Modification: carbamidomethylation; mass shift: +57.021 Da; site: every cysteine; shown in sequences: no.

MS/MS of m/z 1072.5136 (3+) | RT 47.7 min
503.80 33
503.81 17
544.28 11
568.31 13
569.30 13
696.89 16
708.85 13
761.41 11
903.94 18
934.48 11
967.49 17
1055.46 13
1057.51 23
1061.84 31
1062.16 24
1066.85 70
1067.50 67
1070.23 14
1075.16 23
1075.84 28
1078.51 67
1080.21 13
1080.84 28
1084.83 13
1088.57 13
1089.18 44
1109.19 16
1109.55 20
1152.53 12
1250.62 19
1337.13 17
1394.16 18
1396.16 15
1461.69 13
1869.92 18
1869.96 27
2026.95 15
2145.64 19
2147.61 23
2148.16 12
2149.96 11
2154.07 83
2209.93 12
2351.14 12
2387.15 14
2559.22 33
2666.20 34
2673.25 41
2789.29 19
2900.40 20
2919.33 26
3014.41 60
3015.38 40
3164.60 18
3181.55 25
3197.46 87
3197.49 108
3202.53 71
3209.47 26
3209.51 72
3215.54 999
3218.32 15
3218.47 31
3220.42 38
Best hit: SIDLNNGDSSDDISFNEGSEIPLGSITYKK
Posterior probability: 90%
Modifications: none | Elemental formula: C137H215N35O54 | Monoisotopic mass: 3214.5154 Da | Precursor mass error: +1.1 ppm | Matched intensity: 48% | Bond coverage: 10 of 29 | From protein: Streptolysin O (D1632_04100, A0A3M7LEK3) | Residues: 447-476 | Residues whose order the peaks leave open: S1-I2, G7-D8, S9-I13, S14-N16, G18-I21, P22-K30
Peak identities: y9++ at 503.80 | y13++ at 696.89 | y14++ at 761.41 | y17 at 1869.96 | y22 at 2387.15 | y24 at 2559.22 | y25 at 2673.25 | y25++ at 1337.13 | y26++ at 1394.16 | y27 at 2900.40 | y28 at 3015.38 | b21 at 2209.93 | parent-NH3+++ at 1066.85 | parent at 3215.54

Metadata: The sample was prepared from Chryseobacterium nematophagum. The sample: material: culture supernatant (secreted proteins); genotype: wild type; time: overnight culture; extract: TCA precipitation. The digesting enzyme was trypsin. The peptides were measured on timsTOF HT.